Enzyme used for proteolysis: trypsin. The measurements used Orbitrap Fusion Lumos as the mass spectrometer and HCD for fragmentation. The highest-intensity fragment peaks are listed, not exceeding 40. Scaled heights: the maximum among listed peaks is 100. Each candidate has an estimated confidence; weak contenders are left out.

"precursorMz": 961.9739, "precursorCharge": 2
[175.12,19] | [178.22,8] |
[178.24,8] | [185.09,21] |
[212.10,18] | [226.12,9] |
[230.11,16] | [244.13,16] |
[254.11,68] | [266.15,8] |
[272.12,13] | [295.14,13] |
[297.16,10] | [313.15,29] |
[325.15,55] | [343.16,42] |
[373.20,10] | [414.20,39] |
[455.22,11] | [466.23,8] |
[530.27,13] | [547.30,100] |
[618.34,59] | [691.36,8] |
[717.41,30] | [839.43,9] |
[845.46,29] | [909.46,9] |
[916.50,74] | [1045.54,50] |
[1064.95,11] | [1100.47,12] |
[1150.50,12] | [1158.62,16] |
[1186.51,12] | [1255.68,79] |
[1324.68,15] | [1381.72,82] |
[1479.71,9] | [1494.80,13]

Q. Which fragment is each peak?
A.
175.12 → y1 +R
547.30 → y5
618.34 → y6 +A
717.41 → y7 +V
845.46 → y8 +Q
916.50 → y9 +A
1045.54 → y10 +E
1158.62 → y11 +L
1255.68 → y12 +P
1479.71 → y14 +GS(+79.97)
230.11 → b3 +AAS
530.27 → y5-NH3
1381.72 → y14-H3PO4
691.36 → y14-H3PO4(2+)
1494.80 → y15-H3PO4
212.10 → b3-H2O
313.15 → b4-H2O
909.46 → b10-H3PO4
226.12 → internal APG

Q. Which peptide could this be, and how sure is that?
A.
  AASTLGS(+79.97)PLEAQVAPGFAR (99%)

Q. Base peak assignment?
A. That's y5 at m/z 547.30, in other words the last 5 residues (PGFAR), charge 1+.

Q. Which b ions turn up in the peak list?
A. b3.

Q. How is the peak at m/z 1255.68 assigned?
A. The peak at m/z 1255.68 is the ion y12, which here means the last 12 residues (PLEAQVAPGFAR), charge 1+.

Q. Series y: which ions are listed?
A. y1, y5, y6, y7, y8, y9, y10, y11, y12 and y14.